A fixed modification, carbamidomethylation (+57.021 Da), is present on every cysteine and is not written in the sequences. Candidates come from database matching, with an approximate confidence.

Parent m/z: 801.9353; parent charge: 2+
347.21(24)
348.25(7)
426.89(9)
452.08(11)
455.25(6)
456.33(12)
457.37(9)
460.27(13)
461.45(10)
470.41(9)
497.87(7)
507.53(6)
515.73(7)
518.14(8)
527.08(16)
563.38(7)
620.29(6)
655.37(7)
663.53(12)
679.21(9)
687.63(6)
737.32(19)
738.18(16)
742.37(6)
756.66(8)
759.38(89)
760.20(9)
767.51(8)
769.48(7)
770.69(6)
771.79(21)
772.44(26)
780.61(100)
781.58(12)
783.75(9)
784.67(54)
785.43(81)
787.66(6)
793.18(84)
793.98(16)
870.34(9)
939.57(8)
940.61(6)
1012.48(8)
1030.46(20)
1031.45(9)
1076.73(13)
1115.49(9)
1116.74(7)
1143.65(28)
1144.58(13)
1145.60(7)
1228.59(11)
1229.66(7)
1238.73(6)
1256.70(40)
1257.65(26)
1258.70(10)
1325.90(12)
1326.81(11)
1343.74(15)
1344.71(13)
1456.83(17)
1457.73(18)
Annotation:
y3+ +SLK: 347.21
y4+ +I: 460.27
y10+: 1076.73
b7+: 655.37
b8+ +N: 769.48
b9+ +T: 870.34
b10+ +C: 1030.46
b11+ +I: 1143.65
b12+ +I: 1256.70
b13+ +S: 1343.74
b14+ +L: 1456.83
b10-H2O+: 1012.48
b12-H2O+: 1238.73
p-H2O++: 793.18
b10+ 13C: 1031.45
b11+ 13C: 1144.58
b12+ 13C: 1257.65
b13+ 13C: 1344.71
b14+ 13C: 1457.73
Candidate sequences:
1) EVAARGANTCIISLK | 99%
Modified residues: only the fixed ones; Formula: C67H119N21O22S; Precursor error: +0.1 ppm; Explained intensity: 34%; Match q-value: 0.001; Source protein: Glutamine--fructose-6-phosphate aminotransferase [isomerizing] (glmS, P0CI73); Protein positions: 531-545; Organism: Bacillus subtilis; Residues the ladder does not order: E1-R5, G6-A7

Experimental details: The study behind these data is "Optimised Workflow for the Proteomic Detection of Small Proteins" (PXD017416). The sample under study is from Bacillus subtilis subsp. subtilis str. 168. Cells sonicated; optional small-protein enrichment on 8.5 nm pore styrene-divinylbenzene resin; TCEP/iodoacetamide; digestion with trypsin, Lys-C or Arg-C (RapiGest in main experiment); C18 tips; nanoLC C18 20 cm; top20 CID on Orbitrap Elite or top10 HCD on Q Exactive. Recorded for this sample: strain: 168 trp+; material: cells; extract: Lys-C digest; method: LTQ Orbitrap Elite, CID. The protein sample was treated with trypsin for digestion. Precursors were fragmented using CID. MS2 resolution: low (0.5 m/z tolerance).